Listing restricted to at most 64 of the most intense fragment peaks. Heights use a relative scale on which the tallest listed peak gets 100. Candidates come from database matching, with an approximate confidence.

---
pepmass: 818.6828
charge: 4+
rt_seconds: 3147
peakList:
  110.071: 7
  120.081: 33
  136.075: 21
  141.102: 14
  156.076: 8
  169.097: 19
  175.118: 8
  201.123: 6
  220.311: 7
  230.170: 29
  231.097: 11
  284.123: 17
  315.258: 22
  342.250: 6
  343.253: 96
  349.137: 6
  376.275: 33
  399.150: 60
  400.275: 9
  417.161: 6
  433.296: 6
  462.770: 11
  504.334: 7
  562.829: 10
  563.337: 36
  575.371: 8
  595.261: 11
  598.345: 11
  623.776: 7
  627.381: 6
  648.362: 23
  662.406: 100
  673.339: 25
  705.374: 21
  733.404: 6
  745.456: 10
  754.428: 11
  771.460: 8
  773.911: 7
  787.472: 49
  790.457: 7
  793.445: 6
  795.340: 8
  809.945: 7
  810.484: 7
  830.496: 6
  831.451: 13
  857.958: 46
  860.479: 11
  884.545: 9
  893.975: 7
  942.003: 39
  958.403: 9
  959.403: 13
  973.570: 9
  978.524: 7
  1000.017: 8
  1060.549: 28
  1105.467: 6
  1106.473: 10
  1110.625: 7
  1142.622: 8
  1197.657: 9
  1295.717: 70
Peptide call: [TMT6plex]-AVYVPADDLTDPAPATTFSHLDGTLVLSR
Match probability: 0.99
Other possibilities: none in contention
Modifications: a TMT 6/10/11-plex tag on the N-terminus | Matched intensity: 43% | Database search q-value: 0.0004 | Measured neutral mass: 3270.702 Da | Termini: one end was not made by the enzyme
Explained peaks: imm H 110.071, imm F 120.081, imm Y 136.075, y1 175.118, cleaved tag 230.170, PAD internal 284.123, PADD internal 399.150, b2 400.275, b3 563.337, b4 662.406, y7 745.456, y14^2 773.911, b6 830.496, y16^2 857.958, y8 860.479, y18^2 942.003, y9 973.570, b8 1060.549, y10 1110.625, y11 1197.657

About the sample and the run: This one is from Oceanidesulfovibrio marinus. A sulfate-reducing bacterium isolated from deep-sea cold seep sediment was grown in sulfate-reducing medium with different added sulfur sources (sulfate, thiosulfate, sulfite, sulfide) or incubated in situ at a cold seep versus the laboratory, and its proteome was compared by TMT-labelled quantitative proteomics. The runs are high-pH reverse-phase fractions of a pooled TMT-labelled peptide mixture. Sample details: run type: fraction series; strain: CS1; material: cells. Peptides were generated by digestion with trypsin. For these measurements the instrument was Q Exactive Plus and fragmentation was done by HCD.